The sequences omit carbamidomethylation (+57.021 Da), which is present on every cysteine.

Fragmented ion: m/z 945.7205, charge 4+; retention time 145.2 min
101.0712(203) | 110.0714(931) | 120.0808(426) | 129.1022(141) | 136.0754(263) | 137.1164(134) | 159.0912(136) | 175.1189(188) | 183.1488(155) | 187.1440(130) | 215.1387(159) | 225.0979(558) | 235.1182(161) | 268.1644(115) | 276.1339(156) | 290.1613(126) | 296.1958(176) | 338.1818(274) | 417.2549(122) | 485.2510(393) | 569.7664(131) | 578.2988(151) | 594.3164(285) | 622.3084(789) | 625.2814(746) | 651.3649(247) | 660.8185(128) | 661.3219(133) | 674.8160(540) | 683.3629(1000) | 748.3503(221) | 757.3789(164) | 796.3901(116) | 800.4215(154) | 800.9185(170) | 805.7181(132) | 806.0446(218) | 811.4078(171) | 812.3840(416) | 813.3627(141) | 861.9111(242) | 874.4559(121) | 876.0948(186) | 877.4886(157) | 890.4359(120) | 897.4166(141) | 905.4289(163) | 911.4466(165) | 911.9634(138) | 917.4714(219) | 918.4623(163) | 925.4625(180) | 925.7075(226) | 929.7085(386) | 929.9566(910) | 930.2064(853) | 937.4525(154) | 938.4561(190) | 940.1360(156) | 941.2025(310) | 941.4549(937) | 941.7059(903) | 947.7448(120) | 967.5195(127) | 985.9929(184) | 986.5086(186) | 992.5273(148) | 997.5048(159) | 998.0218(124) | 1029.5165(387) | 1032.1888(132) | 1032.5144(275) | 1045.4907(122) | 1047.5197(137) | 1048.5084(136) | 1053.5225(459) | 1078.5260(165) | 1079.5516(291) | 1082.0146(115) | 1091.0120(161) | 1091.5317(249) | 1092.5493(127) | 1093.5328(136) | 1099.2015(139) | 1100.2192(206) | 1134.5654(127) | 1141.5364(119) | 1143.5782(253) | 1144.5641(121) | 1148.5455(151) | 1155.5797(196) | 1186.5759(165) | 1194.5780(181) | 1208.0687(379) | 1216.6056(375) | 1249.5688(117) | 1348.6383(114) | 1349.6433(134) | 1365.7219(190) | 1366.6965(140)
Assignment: HSLFHPEDTGQVFQVSHSFPHPLYDM(ox)SLLKNR
Confidence in the match: 99%
Alternatives: -
Formula: C171H251N47O49S; Calculated monoisotopic mass: 3778.8314 Da; Intensity explained: 68%; Bond coverage: 19 of 31; Source protein: Prostate-specific antigen (KLK3, P07288); Protein positions: 78-109; Species: Homo sapiens; Observed mass: 3778.853 Da
Labelled peaks: 175.1189 (y1); 417.2549 (y3); 877.4886 (y7); 992.5273 (y8); 1155.5797 (y9); 578.2988 (y9 2+); 1365.7219 (y11); 683.3629 (y11 2+); 800.4215 (y13 2+); 917.4714 (y15 2+); 985.9929 (y16 2+); 1029.5165 (y17 2+); 1216.6056 (y20 2+); 811.4078 (y20 3+); 1053.5225 (y27 3+); 1099.2015 (y28 3+); 911.4466 (y31 4+); 225.0979 (b2); 338.1818 (b3); 485.2510 (b4); 622.3084 (b5); 1249.5688 (b11); 625.2814 (b11 2+); 1348.6383 (b12); 674.8160 (b12 2+); 748.3503 (b13 2+); 812.3840 (b14 2+); 861.9111 (b15 2+); 905.4289 (b16 2+); 1091.0120 (b19 2+); 1208.0687 (b21 2+); 805.7181 (b21 3+); 651.3649 (y11-CH4SO 2+); 1134.5654 (y19-NH3 2+); 1082.0146 (b19-H2O 2+); 594.3164 (a5); 929.7085 (precursor-CH4SO 4+); 941.2025 (precursor-H2O 4+); 941.4549 (precursor-NH3 4+); 235.1182 (internal HP); 276.1339 (internal FQ); 101.0712 (Q immonium); 110.0714 (H immonium); 120.0808 (F immonium); 136.0754 (Y immonium); 800.9185 (y13 2+ isotope); 929.9566 (precursor-CH4SO 4+ isotope); 930.2064 (precursor-CH4SO 4+ 2nd isotope); 941.7059 (precursor-NH3 4+ isotope); 1349.6433 (b12 isotope)

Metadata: Biological source: Homo sapiens. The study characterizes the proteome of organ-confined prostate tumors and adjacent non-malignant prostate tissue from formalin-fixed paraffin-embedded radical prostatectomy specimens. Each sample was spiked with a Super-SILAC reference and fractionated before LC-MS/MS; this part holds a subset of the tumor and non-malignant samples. Recorded for this sample: material: prostate tissue (FFPE radical prostatectomy); extract: whole cell protein extract, SAX fractionated; method: Super-SILAC spike-in reference, Q Exactive. Proteolysis: trypsin. Acquired with HCD fragmentation.